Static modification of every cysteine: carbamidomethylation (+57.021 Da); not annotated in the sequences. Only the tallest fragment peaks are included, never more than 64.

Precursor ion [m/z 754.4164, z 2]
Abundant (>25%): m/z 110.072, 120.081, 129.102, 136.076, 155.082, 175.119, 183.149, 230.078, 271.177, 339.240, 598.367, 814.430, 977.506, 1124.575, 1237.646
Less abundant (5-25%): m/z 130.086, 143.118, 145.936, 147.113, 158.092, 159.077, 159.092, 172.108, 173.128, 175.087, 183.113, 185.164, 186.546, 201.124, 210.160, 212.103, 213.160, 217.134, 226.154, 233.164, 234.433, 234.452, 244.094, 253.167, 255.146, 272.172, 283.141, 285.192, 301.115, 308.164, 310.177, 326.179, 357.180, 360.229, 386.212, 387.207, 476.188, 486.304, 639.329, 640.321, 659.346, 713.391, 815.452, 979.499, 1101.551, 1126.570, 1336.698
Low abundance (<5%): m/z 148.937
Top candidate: (carb)-KVLFYTDLVNPR (99%)
Intensity explained: 43% | Backbone bonds with an ion: 9 of 11 | Protein match: Nidogen-2 (NID2, Q14112) | Measured neutral mass: 1506.818 Da | Residues the ladder does not order: Y5-T6, L8-V9
Labelled peaks:
120.081 → imm F
136.076 → imm Y
158.092 → y1-NH3
172.108 → b1
175.119 → y1
185.164 → internal-VL-CO
212.103 → internal-NP
213.160 → internal-VL
253.167 → b2-H2O
255.146 → y2-NH3
271.177 → b2
272.172 → y2
360.229 → internal-VLF
386.212 → y3
598.367 → y5
713.391 → y6
977.506 → y8
1124.575 → y9
1237.646 → y10

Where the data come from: The sample derives from Homo sapiens. Recorded for this sample: material: lung tissue; clinical group: lung squamous cell carcinoma tumor; method: label-free LC-MS/MS, Q Exactive, basic reversed-phase fractionation; fraction: bRPLC fraction 03. Proteolysis: trypsin. Fragmentation used: HCD.